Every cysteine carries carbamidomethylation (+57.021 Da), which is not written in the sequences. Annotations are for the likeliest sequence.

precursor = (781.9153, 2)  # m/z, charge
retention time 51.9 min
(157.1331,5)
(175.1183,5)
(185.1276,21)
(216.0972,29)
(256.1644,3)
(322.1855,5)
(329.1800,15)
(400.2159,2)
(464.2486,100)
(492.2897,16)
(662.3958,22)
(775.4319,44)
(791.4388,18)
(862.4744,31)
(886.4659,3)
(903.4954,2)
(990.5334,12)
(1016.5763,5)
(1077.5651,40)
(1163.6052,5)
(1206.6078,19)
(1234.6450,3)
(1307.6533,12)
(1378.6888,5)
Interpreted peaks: 175.1183 [y1], 322.1855 [y2], 492.2897 [y4], 662.3958 [y6], 791.4388 [y7], 862.4744 [y8], 990.5334 [y9], 1077.5651 [y10], 1206.6078 [y11], 1307.6533 [y12], 1378.6888 [y13], 185.1276 [b2], 256.1644 [b3], 157.1331 [a2], 216.0972 [int(SQ)]
Best candidate: IAATESQAEGIGLFR (high, 99%)
Mods: none; Elemental formula: C68H111N19O23; Precursor error: +3.9 ppm; Explained intensity: 57%; Precursor neutral mass: 1561.816 Da; Order taken from the database: I1-A2, G10-I11, G12-L13

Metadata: Recorded for this sample: organism: Homo sapiens; material: dental calculus (ancient). The protein sample was treated with trypsin for digestion. Instrument used: Q Exactive HF.